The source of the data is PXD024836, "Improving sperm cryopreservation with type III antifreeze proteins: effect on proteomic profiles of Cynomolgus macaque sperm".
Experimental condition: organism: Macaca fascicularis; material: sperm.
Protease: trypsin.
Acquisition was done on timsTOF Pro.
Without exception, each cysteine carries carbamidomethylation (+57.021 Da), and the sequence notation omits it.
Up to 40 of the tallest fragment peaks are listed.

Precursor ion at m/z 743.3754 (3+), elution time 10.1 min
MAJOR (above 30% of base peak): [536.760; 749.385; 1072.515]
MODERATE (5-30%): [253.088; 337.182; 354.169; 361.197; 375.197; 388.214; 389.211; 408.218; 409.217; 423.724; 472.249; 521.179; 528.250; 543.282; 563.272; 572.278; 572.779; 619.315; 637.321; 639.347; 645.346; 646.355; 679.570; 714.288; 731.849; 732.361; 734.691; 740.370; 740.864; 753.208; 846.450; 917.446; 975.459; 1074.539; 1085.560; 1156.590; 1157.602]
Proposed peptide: APVQPQQPPAAAPGGTDEKPSGK, 90%
Theoretical neutral mass: 2227.1233 Da; Precursor error: -8.5 ppm; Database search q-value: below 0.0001; Residues the ladder does not order: A1-Q7, P8-A11, G14-D17, E18-K19, P20-K23
Peak assignments: int(PPAA) at 337.18, y4 at 388.21, int(PPAAA) at 408.22, y11-NH3++ at 528.25, y11++ at 536.76, y12-H2O++ at 563.27, y12++ at 572.28, int(PQQPPA) at 619.32, y6 at 645.35, y16-NH3++ at 731.85, b7-NH3 at 732.36, y16++ at 740.37, b7 at 749.39, y10 at 975.46, y11 at 1072.52, b11 at 1085.56, b12 at 1156.59, b12 isotope at 1157.60